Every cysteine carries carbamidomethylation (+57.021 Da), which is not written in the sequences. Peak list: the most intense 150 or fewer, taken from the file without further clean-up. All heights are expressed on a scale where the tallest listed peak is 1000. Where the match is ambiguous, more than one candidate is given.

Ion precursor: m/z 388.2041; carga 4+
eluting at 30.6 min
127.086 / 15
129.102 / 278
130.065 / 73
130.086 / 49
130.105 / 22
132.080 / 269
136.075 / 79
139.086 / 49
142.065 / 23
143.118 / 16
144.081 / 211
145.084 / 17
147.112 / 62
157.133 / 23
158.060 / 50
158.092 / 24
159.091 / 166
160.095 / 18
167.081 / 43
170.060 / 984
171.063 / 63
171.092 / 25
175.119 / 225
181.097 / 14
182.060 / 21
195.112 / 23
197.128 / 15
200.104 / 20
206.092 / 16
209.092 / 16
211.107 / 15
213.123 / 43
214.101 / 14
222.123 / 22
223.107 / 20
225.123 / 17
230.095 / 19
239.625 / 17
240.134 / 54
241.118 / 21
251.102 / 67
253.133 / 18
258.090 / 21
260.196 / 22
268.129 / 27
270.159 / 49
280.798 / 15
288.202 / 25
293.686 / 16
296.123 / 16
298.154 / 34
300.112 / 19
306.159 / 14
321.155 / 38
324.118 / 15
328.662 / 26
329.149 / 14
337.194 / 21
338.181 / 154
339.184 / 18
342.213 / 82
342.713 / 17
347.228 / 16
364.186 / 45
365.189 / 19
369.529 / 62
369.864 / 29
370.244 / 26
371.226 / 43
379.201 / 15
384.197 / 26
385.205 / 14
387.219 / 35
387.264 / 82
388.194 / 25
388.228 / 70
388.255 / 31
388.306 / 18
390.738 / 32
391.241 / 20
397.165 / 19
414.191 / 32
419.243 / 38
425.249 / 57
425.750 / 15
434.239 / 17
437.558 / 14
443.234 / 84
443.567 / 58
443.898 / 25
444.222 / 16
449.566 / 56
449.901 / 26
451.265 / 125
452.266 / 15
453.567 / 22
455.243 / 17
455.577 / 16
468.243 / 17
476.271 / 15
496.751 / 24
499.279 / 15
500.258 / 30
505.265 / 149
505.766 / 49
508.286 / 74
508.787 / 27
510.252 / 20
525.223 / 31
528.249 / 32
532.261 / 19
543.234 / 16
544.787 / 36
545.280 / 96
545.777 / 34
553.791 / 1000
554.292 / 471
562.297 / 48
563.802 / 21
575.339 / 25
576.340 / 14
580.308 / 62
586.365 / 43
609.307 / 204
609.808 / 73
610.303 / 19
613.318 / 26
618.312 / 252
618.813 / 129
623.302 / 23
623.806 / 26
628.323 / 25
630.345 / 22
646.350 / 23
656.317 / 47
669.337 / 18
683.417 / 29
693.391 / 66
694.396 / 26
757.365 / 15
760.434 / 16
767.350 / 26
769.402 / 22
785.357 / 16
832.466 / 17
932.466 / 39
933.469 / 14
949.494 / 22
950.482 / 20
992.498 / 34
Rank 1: WKEPCRIELYR
Probability: 0.99
Modifications: only the fixed ones
Molecular formula: C70H108N20O18S
Error: +0.1 ppm
Matched intensity: 46%
Cleavages seen: 10 of 10
Neutral mass: 1548.787 Da
Residues the ladder does not order: none
Assigned peaks: 136.075 imm. Y | 158.092 b2++ | 159.091 imm. W | 160.095 imm. W isotope | 175.119 y1 | 214.101 b3-NH3++ | 230.095 internal PC-CO | 258.090 internal PC | 298.154 b2-NH3 | 321.155 y2-NH3 | 338.181 y2 | 339.184 y2 isotope | 369.529 y8+++ | 369.864 y8+++ isotope | 414.191 internal PCR | 425.249 y6++ | 425.750 y6++ isotope | 434.239 y3-NH3 | 444.222 b3 | 451.265 y3 | 452.266 y3 isotope | 455.243 y10+++ | 455.577 y10+++ isotope | 496.751 y7-NH3++ | 505.265 y7++ | 505.766 y7++ isotope | 543.234 internal EPCR | 544.787 y8-H2O++ | 545.280 y8-NH3++ | 545.777 y8-NH3++ isotope | 553.791 y8++ | 554.292 y8++ isotope | 562.297 y4-H2O | 580.308 y4 | 609.307 y9-H2O++ | 609.808 y9-H2O++ isotope | 618.312 y9++ | 618.813 y9++ isotope | 656.317 internal PCRIE | 693.391 y5 | 694.396 y5 isotope | 769.402 internal PCRIEL | 832.466 y6-NH3 | 992.498 y7-NH3

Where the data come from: The sample under study is from Homo sapiens. Conditions of this sample: clinical group: histologically normal; time: fetal; material: heart; extract: basic reversed-phase peptide fractionation; method: basic reversed-phase fractionation, LTQ Orbitrap Elite; fraction: 03. Enzyme: trypsin. Precursor fragmentation: HCD.